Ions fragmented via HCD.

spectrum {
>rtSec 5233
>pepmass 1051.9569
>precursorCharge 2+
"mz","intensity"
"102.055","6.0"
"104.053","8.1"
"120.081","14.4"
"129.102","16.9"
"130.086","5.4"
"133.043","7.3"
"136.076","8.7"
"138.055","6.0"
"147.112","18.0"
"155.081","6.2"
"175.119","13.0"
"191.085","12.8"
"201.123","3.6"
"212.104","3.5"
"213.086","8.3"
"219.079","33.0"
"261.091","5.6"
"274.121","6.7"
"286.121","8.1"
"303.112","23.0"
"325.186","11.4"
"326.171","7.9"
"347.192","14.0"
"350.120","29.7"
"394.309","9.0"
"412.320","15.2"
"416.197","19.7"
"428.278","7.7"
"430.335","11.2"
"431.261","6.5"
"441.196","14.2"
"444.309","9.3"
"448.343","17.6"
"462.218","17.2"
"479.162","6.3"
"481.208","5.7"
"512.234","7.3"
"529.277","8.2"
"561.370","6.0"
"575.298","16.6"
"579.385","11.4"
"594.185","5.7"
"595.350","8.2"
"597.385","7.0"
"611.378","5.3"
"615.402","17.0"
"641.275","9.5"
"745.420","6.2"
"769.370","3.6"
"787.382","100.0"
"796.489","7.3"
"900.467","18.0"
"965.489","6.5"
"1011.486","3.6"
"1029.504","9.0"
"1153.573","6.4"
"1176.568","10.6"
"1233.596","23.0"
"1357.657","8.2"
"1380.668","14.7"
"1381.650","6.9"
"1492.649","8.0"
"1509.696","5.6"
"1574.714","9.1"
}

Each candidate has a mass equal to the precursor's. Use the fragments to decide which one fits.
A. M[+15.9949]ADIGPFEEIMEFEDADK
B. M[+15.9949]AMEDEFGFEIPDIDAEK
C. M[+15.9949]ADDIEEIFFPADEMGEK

B, sequence M[+15.9949]AMEDEFGFEIPDIDAEK. Per candidate, the matched b and y ions number 2 for A, 15 for B and 3 for C.

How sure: 85%
Assignments: 102.055 -> immonium E | 104.053 -> immonium M | 120.081 -> immonium F | 129.102 -> y1-H2O | 130.086 -> y1-NH3 | 147.112 -> y1 | 155.081 -> b2-CH4SO | 191.085 -> a2 | 213.086 -> int. PD | 219.079 -> b2 | 261.091 -> int. ME | 286.121 -> b3-CH4SO | 326.171 -> int. IPD | 347.192 -> y3 | 350.120 -> b3 | 441.196 -> int. PDID | 462.218 -> y4 | 479.162 -> b4 | 481.208 -> int. EFGF | 512.234 -> int. PDIDA | 575.298 -> y5 | 594.185 -> b5 | 641.275 -> int. PDIDAE | 769.370 -> y7-H2O | 787.382 -> y7 | 900.467 -> y8 | 1011.486 -> y9-H2O | 1029.504 -> y9 | 1176.568 -> y10 | 1233.596 -> y11 | 1380.668 -> y12 | 1509.696 -> y13